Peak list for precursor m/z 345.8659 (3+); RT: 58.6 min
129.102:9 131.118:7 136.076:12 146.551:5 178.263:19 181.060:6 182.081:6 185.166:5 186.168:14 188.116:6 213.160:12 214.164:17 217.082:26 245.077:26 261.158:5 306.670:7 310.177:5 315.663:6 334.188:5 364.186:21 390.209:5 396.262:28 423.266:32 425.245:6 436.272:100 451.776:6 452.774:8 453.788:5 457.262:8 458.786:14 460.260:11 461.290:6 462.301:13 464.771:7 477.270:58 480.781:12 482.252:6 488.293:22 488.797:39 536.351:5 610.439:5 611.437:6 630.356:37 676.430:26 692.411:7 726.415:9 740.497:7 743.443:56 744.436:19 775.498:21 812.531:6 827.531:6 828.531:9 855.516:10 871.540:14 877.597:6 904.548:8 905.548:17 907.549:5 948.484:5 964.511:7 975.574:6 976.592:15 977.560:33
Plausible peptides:
#1 DEVRLLKY, 99%
Calculated mass: 1034.5760 Da; Explained intensity: 47%; Bonds covered: 7 of 7; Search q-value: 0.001; Protein match: Nuclear pore complex protein Nup107 (NUP107, P57740); Protein positions: 342-349; Taxon: Homo sapiens
Assignments:
129.102 9 ?
131.118 7 ?
136.076 12 immonium Y
146.551 5 ?
178.263 19 ?
181.060 6 ?
182.081 6 y1
185.166 5 ?
186.168 14 ?
188.116 6 ?
213.160 12 ?
214.164 17 ?
217.082 26 a2
245.077 26 b2
261.158 5 ?
306.670 7 ?
310.177 5 y2
315.663 6 ?
334.188 5 ?
364.186 21 ?
390.209 5 ?
396.262 28 y6²⁺
423.266 32 y3
425.245 6 ?
436.272 100 c7²⁺
451.776 6 y7-H2O²⁺
452.774 8 z7²⁺
453.788 5 ?
457.262 8 ?
458.786 14 ?
460.260 11 ?
461.290 6 ?
462.301 13 ?
464.771 7 ?
477.270 58 ?
480.781 12 ?
482.252 6 ?
488.293 22 ?
488.797 39 ?
536.351 5 y4
610.439 5 ?
611.437 6 ?
630.356 37 c5
676.430 26 z5
692.411 7 ?
726.415 9 b6
740.497 7 ?
743.443 56 c6
744.436 19 ?
775.498 21 z6
812.531 6 ?
827.531 6 ?
828.531 9 ?
855.516 10 ?
871.540 14 c7
877.597 6 ?
904.548 8 z7
905.548 17 z7+H
907.549 5 ?
948.484 5 ?
964.511 7 ?
975.574 6 ?
976.592 15 ?
977.560 33 ?

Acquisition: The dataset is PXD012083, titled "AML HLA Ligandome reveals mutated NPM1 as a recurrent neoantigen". This sample is of Homo sapiens origin. Recorded for this sample: clinical group: acute myeloid leukemia; extract: HLA-bound peptides (immunoprecipitation). Take into account that no protease digestion was applied to these peptides. Acquired with EThcD fragmentation.